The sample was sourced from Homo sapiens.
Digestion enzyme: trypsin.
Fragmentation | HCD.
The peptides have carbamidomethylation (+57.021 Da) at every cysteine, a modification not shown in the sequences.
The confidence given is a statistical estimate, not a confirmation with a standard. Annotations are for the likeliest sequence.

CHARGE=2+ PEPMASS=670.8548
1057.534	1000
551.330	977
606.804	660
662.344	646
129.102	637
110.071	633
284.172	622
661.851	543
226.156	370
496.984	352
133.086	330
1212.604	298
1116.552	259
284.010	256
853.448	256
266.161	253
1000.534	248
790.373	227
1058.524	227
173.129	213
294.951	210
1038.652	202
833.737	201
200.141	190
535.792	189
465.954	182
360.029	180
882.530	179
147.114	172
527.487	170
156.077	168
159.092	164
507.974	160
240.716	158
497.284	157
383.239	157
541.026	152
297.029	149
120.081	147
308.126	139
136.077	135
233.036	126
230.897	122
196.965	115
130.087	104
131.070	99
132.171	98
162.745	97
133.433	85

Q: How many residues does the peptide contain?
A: Length: 12 residues.

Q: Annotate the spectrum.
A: 147.114 = y1, 284.172 = y2, 383.239 = y3, 551.330 = y5, 853.448 = y8, 1000.534 = y9, 1212.604 = y11, 606.804 = y11 2+, 226.156 = b2, 790.373 = b7, 1057.534 = b10, 129.102 = y1-H2O, 130.087 = y1-NH3, 266.161 = y2-H2O, 661.851 = precursor-H2O 2+, 662.344 = precursor-NH3 2+, 110.071 = imm H, 120.081 = imm F

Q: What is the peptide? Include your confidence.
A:
* KPDFSSQPAVHK | 0.99

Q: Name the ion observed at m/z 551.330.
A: At m/z 551.330: y5, corresponding to the last 5 residues (PAVHK), charge 1+.